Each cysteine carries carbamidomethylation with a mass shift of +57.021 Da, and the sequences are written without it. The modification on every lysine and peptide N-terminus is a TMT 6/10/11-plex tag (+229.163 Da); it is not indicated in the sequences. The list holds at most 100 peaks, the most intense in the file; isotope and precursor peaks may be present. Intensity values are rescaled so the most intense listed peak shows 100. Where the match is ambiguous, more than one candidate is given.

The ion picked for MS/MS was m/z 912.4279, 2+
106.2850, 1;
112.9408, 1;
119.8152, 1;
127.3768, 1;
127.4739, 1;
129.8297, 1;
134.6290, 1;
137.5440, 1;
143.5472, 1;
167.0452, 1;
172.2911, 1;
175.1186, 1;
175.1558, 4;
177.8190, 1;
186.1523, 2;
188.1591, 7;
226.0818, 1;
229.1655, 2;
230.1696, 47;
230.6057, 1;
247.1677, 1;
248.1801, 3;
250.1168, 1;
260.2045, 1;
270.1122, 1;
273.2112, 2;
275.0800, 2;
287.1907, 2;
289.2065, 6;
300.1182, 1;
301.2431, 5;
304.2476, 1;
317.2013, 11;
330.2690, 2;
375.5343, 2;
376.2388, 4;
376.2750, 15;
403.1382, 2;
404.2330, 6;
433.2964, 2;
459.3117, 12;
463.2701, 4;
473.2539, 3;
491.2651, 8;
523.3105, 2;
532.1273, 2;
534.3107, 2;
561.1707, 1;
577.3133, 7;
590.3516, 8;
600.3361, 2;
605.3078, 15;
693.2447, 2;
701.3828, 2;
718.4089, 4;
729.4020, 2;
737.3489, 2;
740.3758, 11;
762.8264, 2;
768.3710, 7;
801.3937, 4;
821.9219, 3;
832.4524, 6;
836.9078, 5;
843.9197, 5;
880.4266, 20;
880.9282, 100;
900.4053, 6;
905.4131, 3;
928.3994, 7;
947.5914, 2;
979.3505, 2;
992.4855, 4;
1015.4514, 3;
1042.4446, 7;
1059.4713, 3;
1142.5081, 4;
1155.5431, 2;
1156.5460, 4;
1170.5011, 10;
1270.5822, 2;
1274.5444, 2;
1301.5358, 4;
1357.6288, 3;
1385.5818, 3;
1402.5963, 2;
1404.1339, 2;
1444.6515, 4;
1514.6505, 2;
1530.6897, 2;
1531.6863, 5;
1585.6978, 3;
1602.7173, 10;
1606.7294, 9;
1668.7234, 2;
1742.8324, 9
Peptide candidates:
1) SSSNYCNQMM[+15.9949]K (prob. 98%)
PTMs: oxidation on M10; Theoretical neutral mass: 1822.8418 Da; Intensity explained: 48%; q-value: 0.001; Protein's organism: Bos taurus; Residues whose order the peaks leave open: none
Assignments: 230.1696 (intact tag), 289.2065 (a1), 317.2013 (b1), 376.2388 (a2), 376.2750 (y1), 403.1382 (CNQ internal), 404.2330 (b2), 459.3117 (y2-CH4SO), 463.2701 (a3), 473.2539 (b3-H2O), 491.2651 (b3), 523.3105 (y2), 577.3133 (a4), 590.3516 (y3-CH4SO), 605.3078 (b4), 718.4089 (y4-CH4SO), 740.3758 (a5), 768.3710 (b5), 832.4524 (y5-CH4SO), 880.4266 (precursor-CH4SO++), 900.4053 (a6), 928.3994 (b6), 992.4855 (y6-CH4SO), 1042.4446 (b7), 1142.5081 (a8), 1155.5431 (y7-CH4SO), 1170.5011 (b8), 1301.5358 (b9), 1402.5963 (y9-H2O)

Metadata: In terms of species, the sample is from Mus musculus. Conditions of this sample: strain: C57BL/6J; genotype: wild type. Cleaved with trypsin. Data were collected on Orbitrap Fusion Lumos.